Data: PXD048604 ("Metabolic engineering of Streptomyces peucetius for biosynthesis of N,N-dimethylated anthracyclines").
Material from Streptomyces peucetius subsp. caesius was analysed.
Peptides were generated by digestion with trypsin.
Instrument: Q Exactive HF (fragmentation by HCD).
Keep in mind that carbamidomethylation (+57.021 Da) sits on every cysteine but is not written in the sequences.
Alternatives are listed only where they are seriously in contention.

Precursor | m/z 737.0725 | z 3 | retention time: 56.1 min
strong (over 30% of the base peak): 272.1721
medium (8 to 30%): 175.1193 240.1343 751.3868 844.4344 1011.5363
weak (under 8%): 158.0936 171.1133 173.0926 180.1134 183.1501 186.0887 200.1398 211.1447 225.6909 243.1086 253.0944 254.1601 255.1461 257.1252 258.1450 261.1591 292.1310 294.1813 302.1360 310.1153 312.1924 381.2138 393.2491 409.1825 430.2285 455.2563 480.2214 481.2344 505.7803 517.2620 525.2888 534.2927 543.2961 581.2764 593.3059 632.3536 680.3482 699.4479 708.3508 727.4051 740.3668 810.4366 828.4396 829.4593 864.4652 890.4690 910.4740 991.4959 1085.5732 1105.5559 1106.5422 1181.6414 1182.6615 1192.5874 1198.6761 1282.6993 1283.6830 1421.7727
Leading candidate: TAEKSPLTVTGLFIAVGHDPR [almost certain]
Mods: none
Chemical formula: C99H161N27O30
Error: +2.4 ppm
Explained intensity: 78%
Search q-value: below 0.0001
Order taken from the database: T1-A2, P6-L7, G17-D19
Annotated peaks: 272.1721 y(2), 175.1193 y(1), 751.3868 y(7), 1011.5363 y(9), 240.1343 int EK-H2O, 517.2620 b(5), 173.0926 b(2), 680.3482 y(6), 864.4652 y(8), 581.2764 y(5), 534.2927 b(11)-H2O++, 409.1825 int VGHD, 828.4396 b(8), 1181.6414 y(11), 255.1461 y(2)-NH3, 310.1153 int GHD, 1085.5732 b(11), 430.2285 b(4), 254.1601 y(2)-H2O, 302.1360 b(3), 294.1813 int PLT-H2O, 810.4366 b(8)-H2O, 1282.6993 y(12), 258.1450 int EK, 183.1501 int PL-CO, 253.0944 int HD, 1198.6761 b(12), 312.1924 int PLT, 505.7803 b(10)-H2O++, 910.4740 b(9)-NH3, 211.1447 int PL, 158.0936 y(1)-NH3, 727.4051 b(7), 261.1591 int LF, 455.2563 b(9)-H2O++, 543.2961 b(11)++, 171.1133 int GL